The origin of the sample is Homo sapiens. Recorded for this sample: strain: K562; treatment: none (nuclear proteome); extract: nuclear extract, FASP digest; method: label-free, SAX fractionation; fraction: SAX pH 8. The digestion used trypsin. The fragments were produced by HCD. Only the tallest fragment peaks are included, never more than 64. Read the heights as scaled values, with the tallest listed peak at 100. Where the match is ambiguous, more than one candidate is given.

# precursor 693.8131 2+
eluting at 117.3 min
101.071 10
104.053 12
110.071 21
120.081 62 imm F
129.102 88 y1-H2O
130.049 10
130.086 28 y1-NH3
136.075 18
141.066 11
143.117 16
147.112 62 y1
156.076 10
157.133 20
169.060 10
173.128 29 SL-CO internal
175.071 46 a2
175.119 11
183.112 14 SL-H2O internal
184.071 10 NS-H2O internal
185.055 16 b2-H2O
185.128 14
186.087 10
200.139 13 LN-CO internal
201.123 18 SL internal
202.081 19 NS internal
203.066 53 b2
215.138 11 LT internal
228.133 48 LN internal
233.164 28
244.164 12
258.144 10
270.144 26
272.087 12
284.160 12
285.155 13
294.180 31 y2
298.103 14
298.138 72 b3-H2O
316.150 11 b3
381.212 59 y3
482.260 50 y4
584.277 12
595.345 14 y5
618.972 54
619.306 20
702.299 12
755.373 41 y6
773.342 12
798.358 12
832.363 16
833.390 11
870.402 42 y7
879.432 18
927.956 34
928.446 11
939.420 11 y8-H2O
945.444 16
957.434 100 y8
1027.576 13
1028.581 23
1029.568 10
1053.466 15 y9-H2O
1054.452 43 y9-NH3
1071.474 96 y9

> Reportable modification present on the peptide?
Yes. Modification entry: carbamidomethylation on C7.

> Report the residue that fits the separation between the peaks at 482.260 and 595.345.
The match is leucine or isoleucine (L/I): gap 113.085, residue mass 113.084.

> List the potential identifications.
DSLNSDC(cam)LTSFK, 99%

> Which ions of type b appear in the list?
b2 and b3.